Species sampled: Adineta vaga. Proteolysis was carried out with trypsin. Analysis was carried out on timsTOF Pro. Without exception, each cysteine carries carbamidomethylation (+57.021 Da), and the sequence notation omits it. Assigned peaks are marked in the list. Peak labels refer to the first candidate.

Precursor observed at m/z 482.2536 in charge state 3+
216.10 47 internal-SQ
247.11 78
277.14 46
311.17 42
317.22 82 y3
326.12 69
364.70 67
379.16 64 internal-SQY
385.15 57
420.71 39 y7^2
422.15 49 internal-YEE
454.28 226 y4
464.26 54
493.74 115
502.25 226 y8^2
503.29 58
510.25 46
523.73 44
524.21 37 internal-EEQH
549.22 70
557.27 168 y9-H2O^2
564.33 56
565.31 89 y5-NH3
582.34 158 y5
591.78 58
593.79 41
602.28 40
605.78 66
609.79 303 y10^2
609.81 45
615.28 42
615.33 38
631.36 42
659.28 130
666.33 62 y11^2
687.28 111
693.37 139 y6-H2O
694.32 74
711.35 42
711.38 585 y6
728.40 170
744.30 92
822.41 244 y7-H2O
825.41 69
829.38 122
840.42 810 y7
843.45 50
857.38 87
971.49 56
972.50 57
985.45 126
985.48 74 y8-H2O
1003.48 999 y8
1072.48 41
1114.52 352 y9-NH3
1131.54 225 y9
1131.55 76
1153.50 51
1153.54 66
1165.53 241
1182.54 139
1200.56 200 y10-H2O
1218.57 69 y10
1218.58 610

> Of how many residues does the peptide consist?
Residues: 12.

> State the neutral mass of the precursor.
It comes to 1443.739 Da, via (m/z − 1.00728) × 3.

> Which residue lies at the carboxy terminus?
K, that is, lysine.

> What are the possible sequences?
IISQYEEQHGLK
Match confidence: 0.99

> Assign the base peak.
Assignment for m/z 1003.48: y8, i.e. the last 8 residues (YEEQHGLK), charge 1+.

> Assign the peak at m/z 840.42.
Ion y7 is the peak at m/z 840.42: the last 7 residues (EEQHGLK), charge 1+.